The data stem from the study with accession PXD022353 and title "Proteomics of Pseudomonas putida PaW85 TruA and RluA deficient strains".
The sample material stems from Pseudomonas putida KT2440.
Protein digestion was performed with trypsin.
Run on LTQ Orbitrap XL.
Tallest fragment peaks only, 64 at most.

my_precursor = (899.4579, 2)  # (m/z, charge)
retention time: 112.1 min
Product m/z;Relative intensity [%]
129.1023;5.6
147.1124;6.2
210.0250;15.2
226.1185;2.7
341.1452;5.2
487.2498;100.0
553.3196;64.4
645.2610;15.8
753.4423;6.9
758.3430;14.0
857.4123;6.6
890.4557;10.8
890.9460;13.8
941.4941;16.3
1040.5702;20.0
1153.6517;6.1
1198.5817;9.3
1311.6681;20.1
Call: EYSAGHIVGAVNIPQDK
Confidence: 0.90
PTMs: none
Molecular formula: C79H124N22O26
Calculated mass: 1796.9057 Da
Explained intensity: 74%
Protein: Sulfurtransferase (PP_5055, Q88CX5)
Position in protein: 62-78
Measured neutral mass: 1796.901 Da
Matched peaks:
y1-H2O	129.1023
y1	147.1124
internal PQ	226.1185
internal PQD	341.1452
y4	487.2498
b6	645.2610
b7	758.3430
b8	857.4123
prec-H2O++	890.4557
prec-NH3++	890.9460
y9	941.4941
y10	1040.5702
y11	1153.6517
b12	1198.5817
b13	1311.6681